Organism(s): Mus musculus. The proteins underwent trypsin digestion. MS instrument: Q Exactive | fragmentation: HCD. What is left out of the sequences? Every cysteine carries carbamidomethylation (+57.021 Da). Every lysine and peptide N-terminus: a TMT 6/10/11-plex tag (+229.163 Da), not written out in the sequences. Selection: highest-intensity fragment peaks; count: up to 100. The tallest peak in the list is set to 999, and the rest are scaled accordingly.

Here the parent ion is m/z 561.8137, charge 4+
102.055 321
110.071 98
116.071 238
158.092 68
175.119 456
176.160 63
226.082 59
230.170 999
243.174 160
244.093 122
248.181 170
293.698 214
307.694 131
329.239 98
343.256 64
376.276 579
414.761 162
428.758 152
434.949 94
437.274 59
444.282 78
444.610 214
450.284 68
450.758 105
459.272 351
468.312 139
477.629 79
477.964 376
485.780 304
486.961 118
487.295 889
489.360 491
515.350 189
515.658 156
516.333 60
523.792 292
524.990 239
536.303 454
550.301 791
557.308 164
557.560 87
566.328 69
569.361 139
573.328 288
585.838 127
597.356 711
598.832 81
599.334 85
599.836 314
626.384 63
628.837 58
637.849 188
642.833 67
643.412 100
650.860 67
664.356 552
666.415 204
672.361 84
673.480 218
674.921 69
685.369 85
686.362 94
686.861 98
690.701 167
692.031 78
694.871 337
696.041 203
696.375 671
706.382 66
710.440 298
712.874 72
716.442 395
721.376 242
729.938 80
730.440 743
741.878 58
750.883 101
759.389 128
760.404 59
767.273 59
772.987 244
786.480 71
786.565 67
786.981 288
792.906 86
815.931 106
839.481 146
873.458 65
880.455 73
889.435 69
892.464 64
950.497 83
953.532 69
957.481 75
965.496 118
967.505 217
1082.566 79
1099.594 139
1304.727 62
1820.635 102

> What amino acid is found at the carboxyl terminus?
Arginine (R).

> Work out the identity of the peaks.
[(102.055, "imm E"), (158.092, "y1-NH3"), (175.119, "y1"), (226.082, "int(EN-H2O)"), (230.170, "intact tag"), (243.174, "b2++"), (244.093, "int(EN)"), (307.694, "b3++"), (329.239, "b1"), (428.758, "b5++"), (450.758, "y5-NH3++"), (459.272, "y5++"), (468.312, "b2-NH3"), (485.780, "b6++"), (515.350, "y2-NH3"), (523.792, "y6++"), (550.301, "b7++"), (557.308, "prec-H2O++++"), (557.560, "prec-NH3++++"), (573.328, "y7++"), (597.356, "b3-NH3"), (599.836, "b8++"), (637.849, "y8++"), (643.412, "y3-NH3"), (664.356, "b9++"), (686.362, "y9-NH3++"), (686.861, "y9-NH3++ iso1"), (694.871, "y9++"), (710.440, "b4-NH3"), (721.376, "b10++"), (750.883, "y10-NH3++"), (759.389, "y10++"), (792.906, "b11++"), (815.931, "y11++"), (839.481, "b5-NH3"), (880.455, "y12++"), (953.532, "b6-NH3"), (1082.566, "b7-NH3"), (1099.594, "b7")]

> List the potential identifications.
* VRELENEVENE[+14.0157]QKR	fairly confident

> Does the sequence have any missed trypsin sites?
Cleavage was missed after R2 and K13, for a total of 2.

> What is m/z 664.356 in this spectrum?
Peak m/z 664.356 -> b9++: the first 9 residues (VRELENEVE), charge 2+.

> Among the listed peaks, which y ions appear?
y1, y5, y6, y7, y8, y9, y10, y11 and y12.

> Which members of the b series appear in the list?
b1, b2, b3, b5, b6, b7, b8, b9, b10 and b11.